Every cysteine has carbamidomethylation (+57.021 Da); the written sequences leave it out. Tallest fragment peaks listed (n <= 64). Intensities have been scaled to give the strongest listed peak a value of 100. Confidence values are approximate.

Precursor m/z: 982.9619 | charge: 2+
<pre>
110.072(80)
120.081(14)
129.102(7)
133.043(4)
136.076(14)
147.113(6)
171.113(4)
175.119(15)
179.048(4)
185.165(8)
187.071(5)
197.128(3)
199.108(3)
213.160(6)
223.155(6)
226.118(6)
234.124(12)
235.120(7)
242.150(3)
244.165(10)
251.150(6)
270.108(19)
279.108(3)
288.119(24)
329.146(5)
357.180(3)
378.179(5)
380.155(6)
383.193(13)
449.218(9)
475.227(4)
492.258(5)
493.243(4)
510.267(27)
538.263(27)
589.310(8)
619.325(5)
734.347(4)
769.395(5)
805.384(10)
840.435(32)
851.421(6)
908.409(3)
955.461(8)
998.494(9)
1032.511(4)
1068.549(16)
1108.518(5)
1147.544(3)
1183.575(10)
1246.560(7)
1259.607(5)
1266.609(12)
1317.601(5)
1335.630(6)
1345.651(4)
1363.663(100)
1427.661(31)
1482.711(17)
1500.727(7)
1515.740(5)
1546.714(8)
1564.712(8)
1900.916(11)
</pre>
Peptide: DATLHPM[Oxidation]DIDAYW[Trp->Kynurenin]LQR (confidence 85%)
Calculated mass: 1963.9098 Da
Error: -0.3 ppm
Share of listed intensity explained: 67%
Bond coverage: 10 of 15
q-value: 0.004
Measured neutral mass: 1963.909 Da
Assigned peaks: immonium H at 110.072, immonium Y at 136.076, y1 at 175.119, b2 at 187.071, internal-LH-CO at 223.155, internal-HP at 235.120, internal-LQ at 242.150, internal-LH at 251.150, b3-H2O at 270.108, b3 at 288.119, b4-H2O at 383.193, a5 at 510.267, b5 at 538.263, y4-NH3 at 589.310, y5 at 769.395, y6 at 840.435, y7 at 955.461, y8 at 1068.549, y9 at 1183.575, y10-CH4SO at 1266.609, y11-CH4SO at 1363.663, y11 at 1427.661, y12-CH4SO at 1500.727, y12-H2O at 1546.714, y12 at 1564.712

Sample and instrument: The study's record names Spodoptera frugiperda and Trichoplusia ni. Sample conditions: strain: Sf21; material: cells; extract: tryptic peptides, high pH reversed-phase prefractionated; method: MaxQuant Andromeda peak list, HCD FTMS. The proteins underwent trypsin digestion. The software merged each recognised isotope cluster into one peak at charge 1.